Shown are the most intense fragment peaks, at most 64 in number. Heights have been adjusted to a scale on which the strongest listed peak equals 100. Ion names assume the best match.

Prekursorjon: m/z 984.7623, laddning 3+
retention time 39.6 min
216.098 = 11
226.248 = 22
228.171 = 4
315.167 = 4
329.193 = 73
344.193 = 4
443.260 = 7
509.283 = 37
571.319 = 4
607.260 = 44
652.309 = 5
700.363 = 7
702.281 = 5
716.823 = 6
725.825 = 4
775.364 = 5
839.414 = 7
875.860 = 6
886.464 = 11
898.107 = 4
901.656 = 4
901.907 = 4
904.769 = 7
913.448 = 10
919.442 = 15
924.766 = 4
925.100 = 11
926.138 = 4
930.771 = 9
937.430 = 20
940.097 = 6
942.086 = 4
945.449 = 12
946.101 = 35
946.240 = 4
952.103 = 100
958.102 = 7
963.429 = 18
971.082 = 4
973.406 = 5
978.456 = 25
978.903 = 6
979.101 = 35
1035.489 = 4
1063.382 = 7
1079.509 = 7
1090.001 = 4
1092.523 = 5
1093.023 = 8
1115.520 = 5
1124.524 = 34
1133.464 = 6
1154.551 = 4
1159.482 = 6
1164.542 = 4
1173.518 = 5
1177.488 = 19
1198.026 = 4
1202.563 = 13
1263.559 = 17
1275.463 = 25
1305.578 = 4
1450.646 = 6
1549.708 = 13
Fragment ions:
952.103 precursor-H3PO4 3+
329.193 y3
607.260 y5
509.283 y5-H3PO4
1124.524 b21-H3PO4 2+
1275.463 y11
1177.488 y11-H3PO4
963.429 precursor-CH4SO 3+
1263.559 b23-H3PO4 2+
1202.563 b11
1549.708 b14
945.449 b17 2+
216.098 int(SQ)
886.464 b8
443.260 b4
1063.382 y9
700.363 b6
839.414 b15 2+
716.823 b13-H2O 2+
875.860 y15 2+
1450.646 b13
702.281 y12 2+
1173.518 b21 2+
652.309 b12 2+
775.364 b14 2+
315.167 int(SQV)
228.171 int(VK)
571.319 b5
1305.578 y12-H3PO4
344.193 b3
725.825 b13 2+
Rank 1: KSQVQESVSNDTM[Oxidation]VKPDSSTT[Phospho]PT[Phospho]PGR
Est. probability: 60%
Close rivals: KSQVQESVSNDTM[Oxidation]VKPDSS[Phospho]TTPT[Phospho]PGR - 20%; KSQVQESVSNDTM[Oxidation]VKPDS[Phospho]STTPT[Phospho]PGR - 15%
Same sequence; the site is what is uncertain.
From protein: Phototropin-2 (PHOT2, P93025)
Position in protein: 283-308

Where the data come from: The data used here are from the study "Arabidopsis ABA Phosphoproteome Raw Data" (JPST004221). Taxonomy: Arabidopsis thaliana. Phosphopeptides enriched by HAMMOC (hydroxy acid-modified metal oxide chromatography); label-free quantification by data-dependent acquisition on a Q Exactive. Sample conditions: strain: Col-0; genotype: wild type; material: shoot; treatment: abscisic acid (ABA); dose: 50 µM; time: 90 min; extract: phosphopeptide enrichment (HAMMOC). The enzyme used for digestion was trypsin. Which instrument and fragmentation? Q Exactive and HCD.